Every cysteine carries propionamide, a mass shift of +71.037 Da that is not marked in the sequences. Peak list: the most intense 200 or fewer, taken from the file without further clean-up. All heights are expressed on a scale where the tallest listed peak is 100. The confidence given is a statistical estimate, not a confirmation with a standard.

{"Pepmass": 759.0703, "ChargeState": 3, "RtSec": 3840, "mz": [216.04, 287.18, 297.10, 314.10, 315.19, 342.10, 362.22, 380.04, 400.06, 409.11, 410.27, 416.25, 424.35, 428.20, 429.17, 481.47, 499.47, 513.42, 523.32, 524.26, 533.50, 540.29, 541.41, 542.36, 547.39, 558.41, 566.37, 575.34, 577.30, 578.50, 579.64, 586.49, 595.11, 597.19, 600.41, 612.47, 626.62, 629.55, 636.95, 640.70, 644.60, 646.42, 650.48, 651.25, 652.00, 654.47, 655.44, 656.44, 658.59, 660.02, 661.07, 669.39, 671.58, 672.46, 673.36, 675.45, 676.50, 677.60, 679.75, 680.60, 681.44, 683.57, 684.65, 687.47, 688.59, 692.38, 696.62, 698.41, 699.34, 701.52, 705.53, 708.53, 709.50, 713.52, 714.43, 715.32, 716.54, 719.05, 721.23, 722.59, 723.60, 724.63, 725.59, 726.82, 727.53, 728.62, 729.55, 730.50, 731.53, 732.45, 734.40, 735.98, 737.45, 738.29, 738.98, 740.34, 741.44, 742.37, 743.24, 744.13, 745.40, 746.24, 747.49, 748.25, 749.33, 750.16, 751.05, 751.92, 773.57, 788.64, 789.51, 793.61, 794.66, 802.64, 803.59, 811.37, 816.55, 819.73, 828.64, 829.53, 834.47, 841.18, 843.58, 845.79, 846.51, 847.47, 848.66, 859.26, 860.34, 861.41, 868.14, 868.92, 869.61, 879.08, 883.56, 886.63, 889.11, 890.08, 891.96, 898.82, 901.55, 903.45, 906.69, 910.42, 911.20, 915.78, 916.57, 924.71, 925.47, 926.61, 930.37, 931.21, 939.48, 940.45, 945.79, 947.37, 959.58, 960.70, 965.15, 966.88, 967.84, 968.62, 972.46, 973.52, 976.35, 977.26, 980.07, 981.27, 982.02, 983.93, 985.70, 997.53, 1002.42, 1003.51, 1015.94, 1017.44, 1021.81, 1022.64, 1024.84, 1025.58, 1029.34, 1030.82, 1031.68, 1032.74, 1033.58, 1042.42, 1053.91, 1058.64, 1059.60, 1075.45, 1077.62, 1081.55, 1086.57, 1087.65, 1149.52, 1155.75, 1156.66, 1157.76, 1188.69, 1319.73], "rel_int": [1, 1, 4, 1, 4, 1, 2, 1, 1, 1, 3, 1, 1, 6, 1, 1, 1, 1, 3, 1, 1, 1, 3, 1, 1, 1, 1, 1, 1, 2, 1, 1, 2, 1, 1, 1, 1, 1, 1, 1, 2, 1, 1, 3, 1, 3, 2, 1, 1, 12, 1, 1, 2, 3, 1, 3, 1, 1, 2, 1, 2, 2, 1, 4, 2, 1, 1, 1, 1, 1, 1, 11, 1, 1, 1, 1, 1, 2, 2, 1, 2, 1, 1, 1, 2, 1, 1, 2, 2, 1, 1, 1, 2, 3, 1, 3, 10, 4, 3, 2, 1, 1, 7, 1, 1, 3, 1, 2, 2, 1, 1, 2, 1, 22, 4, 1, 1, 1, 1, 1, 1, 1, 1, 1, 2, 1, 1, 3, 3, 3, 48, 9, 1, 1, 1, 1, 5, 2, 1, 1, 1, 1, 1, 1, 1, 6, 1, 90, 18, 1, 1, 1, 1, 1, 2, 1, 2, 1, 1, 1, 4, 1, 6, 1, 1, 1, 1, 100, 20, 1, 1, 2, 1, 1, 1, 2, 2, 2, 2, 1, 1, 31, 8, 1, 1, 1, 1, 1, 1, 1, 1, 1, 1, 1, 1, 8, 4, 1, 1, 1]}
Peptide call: NTVIIMTSNIGTELIGAEKDR, near certain
Elemental formula: C96H167N27O34S
Order not fixed by the main ion series: N1-V3, N9-I15, G16-R21
Ion assignments: 297.10 [b_3-H2O+], 315.19 [b_3+], 410.27 [b_4-H2O+], 428.20 [b_4+], 429.17 [b_4+ 13C], 523.32 [b_5-H2O+], 541.41 [b_5+], 542.36 [b_5+ 13C], 672.46 [b_6+], 673.36 [b_6+ 13C], 675.45 [y_6+], 676.50 [y_6+ 13C], 708.53 [y_13++], 751.92 [y_14++], 773.57 [b_7+], 802.64 [y_15++], 868.14 [y_16++], 924.71 [y_17++], 981.27 [y_18++], 1030.82 [y_19++ or y_9+]

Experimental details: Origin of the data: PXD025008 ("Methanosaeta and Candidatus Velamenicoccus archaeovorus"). Conditions of this sample: run type: fraction series; organism: Methanosaeta and Candidatus Velamenicoccus archaeovorus (enrichment culture); material: cells; medium: methanogenic medium with limonene as carbon source; extract: 10 000 S pellet (10kS cells); fraction: gel slice 02. The proteins underwent trypsin digestion. Measured on LTQ Orbitrap Velos (CID). Fragment tolerance: 0.5 m/z.